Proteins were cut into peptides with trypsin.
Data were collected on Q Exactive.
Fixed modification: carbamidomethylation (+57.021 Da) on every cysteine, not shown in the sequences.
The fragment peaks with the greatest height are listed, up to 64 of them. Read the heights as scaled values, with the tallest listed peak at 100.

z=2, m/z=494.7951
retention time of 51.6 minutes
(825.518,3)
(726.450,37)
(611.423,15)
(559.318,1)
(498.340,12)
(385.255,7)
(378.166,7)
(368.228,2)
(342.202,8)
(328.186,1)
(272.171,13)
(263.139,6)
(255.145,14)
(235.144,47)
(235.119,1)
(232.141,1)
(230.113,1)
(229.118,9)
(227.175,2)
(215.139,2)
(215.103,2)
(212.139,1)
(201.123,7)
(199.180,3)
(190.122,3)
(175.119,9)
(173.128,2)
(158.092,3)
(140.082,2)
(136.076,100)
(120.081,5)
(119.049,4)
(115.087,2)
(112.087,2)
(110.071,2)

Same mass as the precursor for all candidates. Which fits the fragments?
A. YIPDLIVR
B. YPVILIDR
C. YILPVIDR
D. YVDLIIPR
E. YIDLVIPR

YVDLIIPR, listed as D. Matches (b and y ions) = 2 for A, 2 for B, 2 for C, 9 for D and 4 for E.

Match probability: 99%
Marked peaks: 175.119 y1; 272.171 y2; 385.255 y3; 498.340 y4; 611.423 y5; 726.450 y6; 825.518 y7; 263.139 b2; 378.166 b3; 158.092 y1-NH3; 255.145 y2-NH3; 368.228 y3-NH3; 235.144 a2; 199.180 int. LI-CO; 201.123 int. DL-CO; 215.103 int. VD; 227.175 int. LI; 229.118 int. DL; 328.186 int. VDL; 342.202 int. DLI; 112.087 immonium R-NH3; 136.076 immonium Y